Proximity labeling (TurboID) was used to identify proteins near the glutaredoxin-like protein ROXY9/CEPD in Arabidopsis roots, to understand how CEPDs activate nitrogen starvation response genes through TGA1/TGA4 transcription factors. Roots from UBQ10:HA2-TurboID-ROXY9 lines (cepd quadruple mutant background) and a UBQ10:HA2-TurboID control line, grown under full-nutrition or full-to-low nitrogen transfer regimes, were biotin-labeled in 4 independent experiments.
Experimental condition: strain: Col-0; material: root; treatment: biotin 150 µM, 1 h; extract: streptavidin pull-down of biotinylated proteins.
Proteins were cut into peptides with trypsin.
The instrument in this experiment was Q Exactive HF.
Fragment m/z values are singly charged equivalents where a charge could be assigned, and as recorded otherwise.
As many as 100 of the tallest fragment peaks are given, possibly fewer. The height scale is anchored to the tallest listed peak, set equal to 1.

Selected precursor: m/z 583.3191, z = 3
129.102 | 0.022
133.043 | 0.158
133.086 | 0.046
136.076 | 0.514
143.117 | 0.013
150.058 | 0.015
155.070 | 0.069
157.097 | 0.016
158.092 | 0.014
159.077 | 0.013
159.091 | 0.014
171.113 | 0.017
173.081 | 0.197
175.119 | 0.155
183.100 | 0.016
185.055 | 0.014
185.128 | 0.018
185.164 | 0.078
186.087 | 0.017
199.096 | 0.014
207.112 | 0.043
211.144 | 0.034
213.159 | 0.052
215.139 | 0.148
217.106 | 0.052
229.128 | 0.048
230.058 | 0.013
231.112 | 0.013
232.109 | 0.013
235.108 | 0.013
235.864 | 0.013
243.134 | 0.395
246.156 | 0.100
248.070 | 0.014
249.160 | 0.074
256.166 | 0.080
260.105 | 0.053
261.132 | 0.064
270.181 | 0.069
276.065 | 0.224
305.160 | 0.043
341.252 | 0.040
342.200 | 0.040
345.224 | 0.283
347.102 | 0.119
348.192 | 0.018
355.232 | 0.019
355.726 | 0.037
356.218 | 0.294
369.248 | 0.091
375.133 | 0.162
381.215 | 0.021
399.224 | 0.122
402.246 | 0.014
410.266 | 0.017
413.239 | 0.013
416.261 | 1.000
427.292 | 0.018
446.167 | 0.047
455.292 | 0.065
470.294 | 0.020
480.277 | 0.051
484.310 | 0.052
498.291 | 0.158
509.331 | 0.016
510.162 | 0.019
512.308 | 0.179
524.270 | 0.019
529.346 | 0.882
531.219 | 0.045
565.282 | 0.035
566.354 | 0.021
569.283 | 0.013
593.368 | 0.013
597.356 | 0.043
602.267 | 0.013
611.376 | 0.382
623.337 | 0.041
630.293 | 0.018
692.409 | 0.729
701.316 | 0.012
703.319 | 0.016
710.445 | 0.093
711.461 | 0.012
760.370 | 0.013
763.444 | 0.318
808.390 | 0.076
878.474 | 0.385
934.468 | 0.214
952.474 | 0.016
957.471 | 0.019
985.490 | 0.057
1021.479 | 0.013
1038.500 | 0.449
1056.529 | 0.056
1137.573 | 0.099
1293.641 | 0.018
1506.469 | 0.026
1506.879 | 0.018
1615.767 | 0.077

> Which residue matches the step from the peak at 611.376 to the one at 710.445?
Taking the difference yields 99.069, in agreement with valine (V), residue mass 99.068.

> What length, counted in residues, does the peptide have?
Length: 16 residues.

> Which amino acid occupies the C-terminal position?
R, arginine.

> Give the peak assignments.
mz,ion
129.102,int(VG-28)
133.043,immonium C(cam)
136.076,immonium Y
143.117,int(AV-28)
157.097,int(VG)
158.092,y1-17
171.113,int(AV)
175.119,y1
185.128,int(LA)
185.164,int(LV-28)
207.112,int(AY-28)
213.159,int(LV)
215.139,a2
229.128,y2-17
232.109,int(VC(+57.02)-28)
235.108,int(AY)
243.134,b2
246.156,y2
248.070,int(C(+57.02)D-28)
256.166,int(VGV)
260.105,int(VC(+57.02))
270.181,int(LVG)
276.065,int(C(+57.02)D)
342.200,int(ELV)
345.224,y3
347.102,int(C(+57.02)DA)
348.192,int(AYL)
355.232,int(VGVV)
356.218,b3
369.248,int(LVGV)
375.133,int(VC(+57.02)D)
399.224,int(ELVG)
416.261,y4
446.167,int(VC(+57.02)DA)
484.310,a5
510.162,int(C(+57.02)DAY)
512.308,b5
529.346,y5
593.368,b6-18
611.376,b6
692.409,y6
710.445,b7
763.444,y7
878.474,y8
1021.479,y9-17
1038.500,y9
1056.529,b10
1137.573,y10

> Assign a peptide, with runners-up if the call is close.
IELVGVVC(+57.02)DAYLAVAR
Probability: 99%

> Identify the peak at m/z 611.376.
m/z 611.376 is assigned as b6, that is, the first 6 residues (IELVGV), charge 1+.